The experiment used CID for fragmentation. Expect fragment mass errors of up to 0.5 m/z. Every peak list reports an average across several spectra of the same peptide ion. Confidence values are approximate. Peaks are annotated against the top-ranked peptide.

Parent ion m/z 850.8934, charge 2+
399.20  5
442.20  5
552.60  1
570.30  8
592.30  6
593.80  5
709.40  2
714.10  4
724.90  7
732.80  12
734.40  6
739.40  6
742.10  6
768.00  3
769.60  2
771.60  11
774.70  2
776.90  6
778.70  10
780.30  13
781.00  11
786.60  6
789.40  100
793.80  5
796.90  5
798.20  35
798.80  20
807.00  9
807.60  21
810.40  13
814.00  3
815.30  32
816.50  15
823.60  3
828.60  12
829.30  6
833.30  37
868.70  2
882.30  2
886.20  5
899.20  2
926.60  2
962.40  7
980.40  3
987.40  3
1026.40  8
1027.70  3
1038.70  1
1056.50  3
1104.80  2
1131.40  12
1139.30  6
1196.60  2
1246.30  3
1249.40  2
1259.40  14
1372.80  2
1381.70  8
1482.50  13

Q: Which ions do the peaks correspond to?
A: 442.20 b4, 570.30 b5, 592.30 y6, 714.10 b7, 739.40 y7, 798.20 b8-NH3, 815.30 b8, 886.20 y8, 962.40 b9, 987.40 y9, 1026.40 y10-H2O, 1131.40 y11, 1259.40 y12, 1381.70 b13, 1482.50 b14

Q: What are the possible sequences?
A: EAQIQSGTFM(+15.99)SNATLS
Confidence in the match: 99%

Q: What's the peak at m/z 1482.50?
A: Identity of m/z 1482.50: b14 - the first 14 residues (EAQIQSGTFMSNAT), charge 1+.